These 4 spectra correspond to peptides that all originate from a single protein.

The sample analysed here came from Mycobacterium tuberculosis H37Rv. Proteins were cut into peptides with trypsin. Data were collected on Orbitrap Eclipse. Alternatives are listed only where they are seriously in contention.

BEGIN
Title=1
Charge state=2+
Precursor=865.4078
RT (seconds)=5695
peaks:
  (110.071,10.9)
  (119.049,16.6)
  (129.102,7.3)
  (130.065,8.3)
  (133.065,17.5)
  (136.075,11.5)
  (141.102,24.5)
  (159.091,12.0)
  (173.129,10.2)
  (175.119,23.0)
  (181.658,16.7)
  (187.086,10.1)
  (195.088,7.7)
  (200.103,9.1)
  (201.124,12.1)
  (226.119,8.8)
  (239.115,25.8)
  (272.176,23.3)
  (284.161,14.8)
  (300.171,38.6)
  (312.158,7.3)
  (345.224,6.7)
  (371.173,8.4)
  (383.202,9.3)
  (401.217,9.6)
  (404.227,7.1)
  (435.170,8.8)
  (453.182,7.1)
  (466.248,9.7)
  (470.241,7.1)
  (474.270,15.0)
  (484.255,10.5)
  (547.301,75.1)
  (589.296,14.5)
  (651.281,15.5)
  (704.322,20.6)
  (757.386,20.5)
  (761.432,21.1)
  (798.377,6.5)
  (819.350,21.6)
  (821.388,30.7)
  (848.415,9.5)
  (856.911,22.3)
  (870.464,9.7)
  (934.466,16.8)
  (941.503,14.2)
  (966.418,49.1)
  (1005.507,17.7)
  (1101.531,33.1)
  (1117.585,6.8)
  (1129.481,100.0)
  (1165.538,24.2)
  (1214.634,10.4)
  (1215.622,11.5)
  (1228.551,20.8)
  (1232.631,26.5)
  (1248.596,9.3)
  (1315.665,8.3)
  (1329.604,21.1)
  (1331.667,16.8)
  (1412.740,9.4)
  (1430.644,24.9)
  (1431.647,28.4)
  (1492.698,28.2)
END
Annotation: y1 +R at 175.119; y3 +AV at 345.224; y4 +E at 474.270; y5 +D at 589.296; y6 +D at 704.322; y7 +D at 819.350; y8 +F at 966.418; y9 +Y at 1129.481; y10 +V at 1228.551; y11 +T at 1329.604; y12 +T at 1430.644; b2 +IW at 300.171; b3 +T at 401.217; b4-H2O at 484.255; a2 at 272.176; Imm-Y at 136.075; Imm-W at 159.091; y12 13C at 1431.647
Likeliest peptide: IWTTVYFDDDEAVR 99%
Further peaks fit a co-eluting peptide: YGMTLC[+57.0215]ALGIAEEM[+15.9949]R, 2+, precursor 865.90. Ions: b4 at 453.182; y5 at 651.281; y7 at 821.388; y8 at 934.466; y9 at 1005.507; y10 at 1165.538

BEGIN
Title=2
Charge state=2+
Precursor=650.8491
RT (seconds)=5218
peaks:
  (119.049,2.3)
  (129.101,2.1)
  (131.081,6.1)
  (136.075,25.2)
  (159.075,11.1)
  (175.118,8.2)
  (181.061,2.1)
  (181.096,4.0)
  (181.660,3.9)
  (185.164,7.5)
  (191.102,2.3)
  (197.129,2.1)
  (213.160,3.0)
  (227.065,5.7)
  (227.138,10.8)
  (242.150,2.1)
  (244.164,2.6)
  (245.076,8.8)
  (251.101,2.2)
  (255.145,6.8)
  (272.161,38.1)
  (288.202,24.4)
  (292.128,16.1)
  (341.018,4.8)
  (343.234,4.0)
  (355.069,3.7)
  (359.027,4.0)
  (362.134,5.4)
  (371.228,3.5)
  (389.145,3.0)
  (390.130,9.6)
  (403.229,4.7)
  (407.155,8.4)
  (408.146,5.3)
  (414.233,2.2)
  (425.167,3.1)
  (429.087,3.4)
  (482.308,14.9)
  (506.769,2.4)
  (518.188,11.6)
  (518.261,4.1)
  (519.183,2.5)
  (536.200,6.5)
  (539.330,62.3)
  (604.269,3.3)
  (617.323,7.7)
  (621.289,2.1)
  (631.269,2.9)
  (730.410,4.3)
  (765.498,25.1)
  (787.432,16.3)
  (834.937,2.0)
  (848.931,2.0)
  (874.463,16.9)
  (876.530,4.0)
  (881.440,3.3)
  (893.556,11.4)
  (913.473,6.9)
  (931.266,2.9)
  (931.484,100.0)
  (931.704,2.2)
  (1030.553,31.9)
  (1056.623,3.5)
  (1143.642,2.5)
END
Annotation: y1 +R at 175.118; y4 +PLP at 482.308; y5 +G at 539.330; y7 +IL at 765.498; y8 +Q at 893.556; y9 +Y at 1056.623; b2 +ED at 245.076; b3 +Y at 408.146; b4 +Q at 536.200; y2-NH3 at 255.145; y8-NH3 at 876.530; b2-H2O at 227.065; b3-H2O at 390.130; b4-H2O at 518.188; b5-H2O at 631.269; int. DYQ at 407.155; Imm-Y at 136.075
Likeliest peptide: EDYQILGPLPR 99%

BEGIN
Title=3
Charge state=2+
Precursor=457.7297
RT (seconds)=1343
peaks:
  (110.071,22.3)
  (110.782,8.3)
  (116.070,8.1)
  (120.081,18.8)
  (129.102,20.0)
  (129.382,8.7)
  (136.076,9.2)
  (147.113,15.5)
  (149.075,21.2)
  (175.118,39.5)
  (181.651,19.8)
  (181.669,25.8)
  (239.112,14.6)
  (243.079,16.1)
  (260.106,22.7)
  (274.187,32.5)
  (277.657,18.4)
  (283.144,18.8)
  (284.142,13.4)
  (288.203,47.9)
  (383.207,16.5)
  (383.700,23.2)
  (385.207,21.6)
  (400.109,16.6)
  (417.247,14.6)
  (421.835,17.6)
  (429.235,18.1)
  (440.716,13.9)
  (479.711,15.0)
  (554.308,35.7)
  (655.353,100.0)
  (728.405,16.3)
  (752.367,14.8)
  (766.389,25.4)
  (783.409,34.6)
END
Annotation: y1 +R at 175.118; y2 +I at 288.203; y3 +E at 417.247; y4 +H at 554.308; y4 2+ at 277.657; y5 +T at 655.353; y6 +Q at 783.409; b2 +MQ at 260.106; y6-NH3 at 766.389; y6-H2O 2+ at 383.207; y6-NH3 2+ at 383.700; b2-NH3 at 243.079; int. TH at 239.112; Imm-H at 110.071
Likeliest peptide: MQTHEIR 99%

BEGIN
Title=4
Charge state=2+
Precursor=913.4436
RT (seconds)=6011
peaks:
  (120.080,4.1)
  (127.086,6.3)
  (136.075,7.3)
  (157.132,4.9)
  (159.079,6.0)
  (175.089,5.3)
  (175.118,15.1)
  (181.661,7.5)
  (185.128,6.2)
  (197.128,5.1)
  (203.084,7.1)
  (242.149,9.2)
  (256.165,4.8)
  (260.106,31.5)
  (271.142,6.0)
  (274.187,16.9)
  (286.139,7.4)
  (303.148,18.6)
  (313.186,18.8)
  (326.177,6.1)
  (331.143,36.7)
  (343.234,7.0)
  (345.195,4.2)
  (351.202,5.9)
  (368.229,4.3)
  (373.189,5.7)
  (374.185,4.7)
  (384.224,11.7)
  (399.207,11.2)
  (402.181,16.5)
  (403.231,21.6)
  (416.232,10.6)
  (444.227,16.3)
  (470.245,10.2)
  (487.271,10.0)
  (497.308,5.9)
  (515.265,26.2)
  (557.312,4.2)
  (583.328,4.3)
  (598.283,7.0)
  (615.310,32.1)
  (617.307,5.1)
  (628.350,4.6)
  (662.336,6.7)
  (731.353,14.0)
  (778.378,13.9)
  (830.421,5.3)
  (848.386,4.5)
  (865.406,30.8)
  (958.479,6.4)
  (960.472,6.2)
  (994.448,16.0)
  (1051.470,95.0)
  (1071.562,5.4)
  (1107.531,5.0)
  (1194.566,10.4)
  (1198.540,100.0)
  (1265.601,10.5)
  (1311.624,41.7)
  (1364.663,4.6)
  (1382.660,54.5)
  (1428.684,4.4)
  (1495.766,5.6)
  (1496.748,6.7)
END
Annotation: y1 +R at 175.118; y2 +V at 274.187; y3 +E at 403.231; y5 +PD at 615.310; y6 +Y at 778.378; y7 +S at 865.406; y8 +E at 994.448; y9 +G at 1051.470; y10 +F at 1198.540; y11 +L at 1311.624; y12 +A at 1382.660; b2 +AM at 203.084; b3 +G at 260.106; b4 +A at 331.143; b5 +I at 444.227; b6 +A at 515.265; b7 +L at 628.350; y5-NH3 at 598.283; y7-NH3 at 848.386; a2 at 175.089; a4 at 303.148; a5 at 416.232; a6 at 487.271; int. AI-CO at 157.132; int. AI at 185.128; int. GAI at 242.149; int. AIA at 256.165; int. GAIA at 313.186; int. MGAI at 373.189; Imm-F at 120.080; Imm-Y at 136.075
Likeliest peptide: AMGAIALFGESYPDEVR 99%
Further peaks fit a co-eluting peptide: IGDLYASFLDEEAVER, 2+, precursor 913.94. Ions: b3 at 286.139; y9 at 1107.531; y10 at 1194.566; y11 at 1265.601

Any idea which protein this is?
Alanine--tRNA ligase (alaS, P9WFW7).

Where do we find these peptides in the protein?
MQTHEIR (1-7), IWTTVYFDDDEAVR (124-137), EDYQILGPLPR (215-225), AMGAIALFGESYPDEVR (658-674).

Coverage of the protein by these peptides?
Of 904 residues, they cover 49 (5%).